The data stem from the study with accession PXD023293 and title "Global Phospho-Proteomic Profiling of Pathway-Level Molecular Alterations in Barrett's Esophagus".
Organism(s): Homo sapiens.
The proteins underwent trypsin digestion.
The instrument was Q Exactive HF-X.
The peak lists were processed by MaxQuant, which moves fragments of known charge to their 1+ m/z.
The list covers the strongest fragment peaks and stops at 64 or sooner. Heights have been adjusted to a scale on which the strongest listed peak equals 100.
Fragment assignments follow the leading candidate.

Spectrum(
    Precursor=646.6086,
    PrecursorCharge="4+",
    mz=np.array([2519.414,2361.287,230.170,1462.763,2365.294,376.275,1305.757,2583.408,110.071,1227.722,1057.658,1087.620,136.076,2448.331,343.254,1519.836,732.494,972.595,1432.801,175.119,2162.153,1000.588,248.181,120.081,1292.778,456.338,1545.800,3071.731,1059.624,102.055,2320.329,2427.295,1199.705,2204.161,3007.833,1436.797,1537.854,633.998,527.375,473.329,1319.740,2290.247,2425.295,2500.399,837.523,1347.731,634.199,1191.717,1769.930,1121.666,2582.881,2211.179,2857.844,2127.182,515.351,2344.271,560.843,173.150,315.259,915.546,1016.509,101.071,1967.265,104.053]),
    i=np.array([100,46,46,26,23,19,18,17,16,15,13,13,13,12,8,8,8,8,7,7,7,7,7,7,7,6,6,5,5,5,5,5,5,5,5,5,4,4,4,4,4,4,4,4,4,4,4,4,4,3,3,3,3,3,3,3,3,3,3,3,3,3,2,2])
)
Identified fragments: 376.275 y1 +K(+229.16), 732.494 y4 +SIR, 1121.666 y7 +M(+15.99)LE, 837.523 b3 +(+229.16)-YK(+229.16)S, 1000.588 b4 +Y, 1087.620 b5 +S, 1347.731 b7 +PY, 1462.763 b8 +D, 515.351 y2-NH3, 1057.658 y7-CH4SO, 1432.801 y10-CH4SO, 1519.836 y11-CH4SO, 1769.930 y13-CH4SO, 2127.182 y14-CH4SO, 1545.800 b9-CH4SO, 972.595 a4, 1059.624 a5, 1319.740 a7, 2583.408 prec, 102.055 immonium E, 104.053 immonium M, 136.076 immonium Y, 230.170 tag ion
Call: (+229.16)-YK(+229.16)SYSPYDM(+15.99)LESIRK(+229.16)
Posterior probability: 0.99
Next best: none in contention
Calculated mass: 2582.4023 Da | Intensity explained: 37% | Bonds covered: 7 of 14 | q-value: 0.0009 | Observed mass: 2582.405 Da | Order taken from the database: Y1-S3, P6-Y7, M9-E11, S12-R14